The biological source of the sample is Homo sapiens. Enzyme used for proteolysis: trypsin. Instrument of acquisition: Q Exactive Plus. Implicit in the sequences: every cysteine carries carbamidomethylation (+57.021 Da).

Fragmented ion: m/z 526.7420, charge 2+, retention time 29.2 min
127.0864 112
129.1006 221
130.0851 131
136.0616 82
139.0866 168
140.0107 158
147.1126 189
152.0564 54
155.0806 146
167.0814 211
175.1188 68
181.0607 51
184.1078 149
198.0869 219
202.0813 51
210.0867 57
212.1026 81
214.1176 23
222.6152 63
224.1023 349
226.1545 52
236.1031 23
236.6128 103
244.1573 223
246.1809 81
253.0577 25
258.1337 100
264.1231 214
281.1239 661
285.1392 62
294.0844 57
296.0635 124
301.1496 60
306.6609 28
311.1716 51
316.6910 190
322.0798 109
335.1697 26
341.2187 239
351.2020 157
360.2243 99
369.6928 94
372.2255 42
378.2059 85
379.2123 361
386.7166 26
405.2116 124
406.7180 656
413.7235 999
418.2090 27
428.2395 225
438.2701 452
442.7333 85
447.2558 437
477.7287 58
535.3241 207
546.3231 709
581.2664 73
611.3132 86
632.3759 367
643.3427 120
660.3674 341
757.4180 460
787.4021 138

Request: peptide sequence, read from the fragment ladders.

Precursor: m/z 526.7420; charge: 2+; neutral mass: 1051.469 Da.

y ladder, starting at 19.018 for water plus a proton, read from the C-terminus:
y1 147.1126: +128.0948 = K
y2 246.1809: +99.0683 = V
y3 360.2243: +114.0434 = N
y4 447.2558: +87.0315 = S
y5 546.3231: +99.0673 = V
y6 660.3674: +114.0443 = N
y7 757.4180: +97.0506 = P
The whole peptide (MH+) lies 295.06 above the last y ion, matching an unassigned stretch

Combined: <gap 295.06>PNVSNVK. These steps give only the mass of each gap.

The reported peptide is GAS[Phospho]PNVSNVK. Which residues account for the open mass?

GAS[Phospho] weighs 295.057, for the gap of 295.06.
Whole peptide: calculated 1051.470 Da, measured 1051.469.

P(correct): 0.99
Peak assignments: 129.1006 y1-H2O; 130.0851 y1-NH3; 147.1126 y1; 198.0869 b3-H3PO4; 246.1809 y2; 296.0635 b3; 301.1496 int NVS; 311.1716 int PNV; 360.2243 y3; 379.2123 y7++; 413.7235 y8-H3PO4++; 447.2558 y4; 546.3231 y5; 611.3132 int PNVSNV; 643.3427 y6-NH3; 660.3674 y6; 757.4180 y7